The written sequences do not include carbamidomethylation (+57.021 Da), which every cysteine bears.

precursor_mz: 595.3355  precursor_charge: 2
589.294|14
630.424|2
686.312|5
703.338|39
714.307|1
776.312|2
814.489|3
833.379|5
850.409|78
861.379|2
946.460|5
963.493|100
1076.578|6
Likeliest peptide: LIIFNGELDR (firm)
Modified residues: none
Elemental formula: C54H88N14O16
Matched intensity: 96%
Backbone bonds with an ion: 5 of 9
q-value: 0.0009
Peak identities: 589.294 [y5] | 703.338 [y6] | 850.409 [y7] | 963.493 [y8] | 1076.578 [y9] | 686.312 [y6-NH3] | 833.379 [y7-NH3] | 946.460 [y8-NH3]

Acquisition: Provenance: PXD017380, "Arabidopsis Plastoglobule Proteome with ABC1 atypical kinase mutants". The material is from Arabidopsis thaliana. Conditions of this sample: strain: Col-0; time: 2.5 weeks growth; medium: soil, 16 hour photoperiod. Proteins were cut into peptides with trypsin. Note that the instrument was Q Exactive.